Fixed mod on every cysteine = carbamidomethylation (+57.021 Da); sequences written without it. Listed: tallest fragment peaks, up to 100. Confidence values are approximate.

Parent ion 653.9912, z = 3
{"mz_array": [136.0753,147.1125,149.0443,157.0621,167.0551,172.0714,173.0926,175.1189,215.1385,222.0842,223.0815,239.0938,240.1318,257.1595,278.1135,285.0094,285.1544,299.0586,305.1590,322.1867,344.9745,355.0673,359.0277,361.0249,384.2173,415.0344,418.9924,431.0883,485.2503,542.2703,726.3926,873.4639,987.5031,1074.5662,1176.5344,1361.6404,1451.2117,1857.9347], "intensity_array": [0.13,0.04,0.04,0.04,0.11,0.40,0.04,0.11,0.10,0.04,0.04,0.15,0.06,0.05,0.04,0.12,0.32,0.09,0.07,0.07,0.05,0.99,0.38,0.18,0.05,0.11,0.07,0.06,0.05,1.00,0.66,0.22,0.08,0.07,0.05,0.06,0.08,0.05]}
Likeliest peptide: GNIVNTTDASNFALGYFR 0.99
Modifications: none
Precursor error: +1.6 ppm
Cleavages seen: 10 of 17
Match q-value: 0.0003
Source protein: DUF4249 domain-containing protein (SAMN05444388_103134, A0A1M5KLZ8)
Location: 251-268
Organism: Flavobacterium johnsoniae
Annotation:
y1	175.1189
y2	322.1867
y3	485.2503
y4	542.2703
y6	726.3926
y7	873.4639
y8	987.5031
y12	1361.6404
b2	172.0714
b3	285.1544
y2-NH3	305.1590
a3	257.1595
immonium Y	136.0753

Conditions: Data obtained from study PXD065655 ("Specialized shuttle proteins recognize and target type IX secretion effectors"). Origin (species): Flavobacterium johnsoniae. The sample: strain: CJ1827 (streptomycin-resistant derivative of ATCC 17061); material: cell lysate; medium: Casitone Yeast Extract (CYE); extract: anti-GFP co-immunoprecipitation after DSSO cross-linking. The digesting enzyme was trypsin. The spectra were recorded on Q Exactive Plus. The peak lists were processed by MaxQuant, which moves fragments of known charge to their 1+ m/z.